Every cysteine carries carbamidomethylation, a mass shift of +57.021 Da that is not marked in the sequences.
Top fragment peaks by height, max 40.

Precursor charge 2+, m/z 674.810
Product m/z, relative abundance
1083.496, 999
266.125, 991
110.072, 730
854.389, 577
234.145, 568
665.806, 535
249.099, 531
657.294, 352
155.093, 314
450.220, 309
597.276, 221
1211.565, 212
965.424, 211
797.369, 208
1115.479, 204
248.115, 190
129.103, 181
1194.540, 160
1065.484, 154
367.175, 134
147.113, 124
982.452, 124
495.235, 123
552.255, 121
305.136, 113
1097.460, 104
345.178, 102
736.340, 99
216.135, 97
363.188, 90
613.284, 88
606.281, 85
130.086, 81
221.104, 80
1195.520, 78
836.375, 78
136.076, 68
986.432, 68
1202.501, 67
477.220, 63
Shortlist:
#1 HQTQGPSYSESK: 99%
PTMs: none | Elemental formula: C56H85N17O22 | Calculated mass: 1347.6055 Da | Matched intensity: 90% | From protein: Poliovirus receptor (PVR, P15151) | Protein's organism: Homo sapiens | Measured neutral mass: 1347.605 Da | Order not fixed by the main ion series: P6-S7
Ions assigned: 147.11 y1 | 234.15 y2 | 363.19 y3 | 450.22 y4 | 613.28 y5 | 797.37 y7 | 854.39 y8 | 982.45 y9 | 1083.50 y10 | 1211.57 y11 | 606.28 y11(2+) | 266.13 b2 | 367.18 b3 | 495.24 b4 | 552.26 b5 | 736.34 b7 | 986.43 b9 | 1115.48 b10 | 1202.50 b11 | 129.10 y1-18 | 130.09 y1-17 | 216.14 y2-18 | 345.18 y3-18 | 836.38 y8-18 | 965.42 y9-17 | 1065.48 y10-18 | 1194.54 y11-17 | 597.28 y11-18(2+) | 248.12 b2-18 | 249.10 b2-17 | 477.22 b4-18 | 1097.46 b10-18 | 665.81 prec-18(2+) | 110.07 immonium H | 136.08 immonium Y

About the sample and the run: Species of origin: Homo sapiens. The data were collected using HCD fragmentation.